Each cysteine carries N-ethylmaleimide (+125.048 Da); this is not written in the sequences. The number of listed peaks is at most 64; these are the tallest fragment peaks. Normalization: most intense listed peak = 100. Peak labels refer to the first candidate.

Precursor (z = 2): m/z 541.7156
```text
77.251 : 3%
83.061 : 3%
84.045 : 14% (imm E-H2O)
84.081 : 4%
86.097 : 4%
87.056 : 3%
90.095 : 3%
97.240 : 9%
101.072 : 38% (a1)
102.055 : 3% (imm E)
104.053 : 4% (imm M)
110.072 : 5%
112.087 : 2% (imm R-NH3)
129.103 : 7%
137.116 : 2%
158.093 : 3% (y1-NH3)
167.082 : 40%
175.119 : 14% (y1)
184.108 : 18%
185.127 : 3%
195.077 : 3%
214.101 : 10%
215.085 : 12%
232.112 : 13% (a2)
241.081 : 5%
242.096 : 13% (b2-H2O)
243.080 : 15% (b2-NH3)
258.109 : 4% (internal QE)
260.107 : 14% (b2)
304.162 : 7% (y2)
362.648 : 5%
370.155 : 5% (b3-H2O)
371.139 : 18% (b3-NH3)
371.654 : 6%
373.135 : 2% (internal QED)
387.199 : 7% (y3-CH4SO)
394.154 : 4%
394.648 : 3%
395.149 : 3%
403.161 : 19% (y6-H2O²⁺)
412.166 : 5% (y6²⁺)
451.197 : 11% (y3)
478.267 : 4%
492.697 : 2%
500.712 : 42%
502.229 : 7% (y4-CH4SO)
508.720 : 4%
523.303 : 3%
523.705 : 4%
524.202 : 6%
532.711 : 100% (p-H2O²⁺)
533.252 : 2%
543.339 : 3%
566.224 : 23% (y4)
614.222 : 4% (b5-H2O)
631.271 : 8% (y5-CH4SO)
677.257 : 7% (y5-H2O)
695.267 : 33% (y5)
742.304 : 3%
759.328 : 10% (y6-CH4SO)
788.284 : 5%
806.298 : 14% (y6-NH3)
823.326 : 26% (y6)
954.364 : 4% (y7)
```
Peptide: QMQEDM[Oxidation]ER (99%)
Chemical formula: C40H67N13O18S2; Calculated monoisotopic mass: 1081.4168 Da; Mass error: -0.2 ppm; Explained intensity: 66%; Backbone bonds with an ion: 7 of 7; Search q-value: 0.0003; Neutral mass: 1081.417 Da

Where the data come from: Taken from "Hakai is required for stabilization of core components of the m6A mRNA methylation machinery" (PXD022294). The origin of the sample is Drosophila melanogaster. Sample details: strain: S2R+; material: cells; silac mix: Hakai knockdown (heavy) vs lacZ control knockdown (light), forward. Digested with trypsin. For these measurements the instrument was Q Exactive Plus and fragmentation was done by HCD.